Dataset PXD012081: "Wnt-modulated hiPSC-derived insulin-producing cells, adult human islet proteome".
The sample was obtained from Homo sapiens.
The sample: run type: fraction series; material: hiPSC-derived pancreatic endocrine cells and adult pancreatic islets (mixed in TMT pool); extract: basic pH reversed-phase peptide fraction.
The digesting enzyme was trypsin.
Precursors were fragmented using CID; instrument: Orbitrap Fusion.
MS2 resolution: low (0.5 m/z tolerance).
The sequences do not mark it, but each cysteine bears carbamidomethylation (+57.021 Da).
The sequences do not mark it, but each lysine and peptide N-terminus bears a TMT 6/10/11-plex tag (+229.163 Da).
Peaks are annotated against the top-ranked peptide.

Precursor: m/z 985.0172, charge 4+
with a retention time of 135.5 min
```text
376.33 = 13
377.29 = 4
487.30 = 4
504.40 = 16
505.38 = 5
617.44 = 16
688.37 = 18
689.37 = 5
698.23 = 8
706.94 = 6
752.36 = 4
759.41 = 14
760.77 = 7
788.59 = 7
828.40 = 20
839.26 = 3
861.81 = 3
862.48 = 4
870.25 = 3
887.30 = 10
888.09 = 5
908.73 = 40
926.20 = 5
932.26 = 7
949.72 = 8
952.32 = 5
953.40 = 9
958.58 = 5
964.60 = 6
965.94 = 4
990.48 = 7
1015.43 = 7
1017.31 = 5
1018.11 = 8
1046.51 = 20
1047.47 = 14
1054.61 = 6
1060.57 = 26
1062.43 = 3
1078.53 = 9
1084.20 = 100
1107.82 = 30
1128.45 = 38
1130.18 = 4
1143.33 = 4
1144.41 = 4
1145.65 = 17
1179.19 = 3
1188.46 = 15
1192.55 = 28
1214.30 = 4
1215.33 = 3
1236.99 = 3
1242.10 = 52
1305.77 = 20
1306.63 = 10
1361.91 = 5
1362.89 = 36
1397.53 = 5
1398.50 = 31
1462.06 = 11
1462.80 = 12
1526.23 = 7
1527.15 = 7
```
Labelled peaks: 376.33 y1 | 504.40 y2 | 617.44 y3 | 688.37 y4 | 759.41 y5 | 887.30 y6 | 1015.43 y7 | 706.94 b9(2+) | 788.59 b10(2+) | 1046.51 b14(2+) | 1128.45 b15(2+) | 1192.55 b16(2+) | 1242.10 b17(2+) | 1305.77 b18(2+) | 1462.06 b21(2+) | 487.30 y2-NH3 | 828.40 a5 | 1107.82 y17(2+) or y25-H2O(3+) | 377.29 y1+i | 505.38 y2+i | 689.37 y4+i
Shortlist:
#1 QLQEQHYQQYM(ox)QQLYQVQLAQQQAALQK 99%
Chemical formula: C168[13C]8H276N46[15N]2O52S | Precursor mass error: +1.0 ppm | Explained intensity: 42% | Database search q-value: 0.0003 | Protein's organism: Homo sapiens | Order not shown by the fragments: Q1-Q9, M11-L14, L19-Q21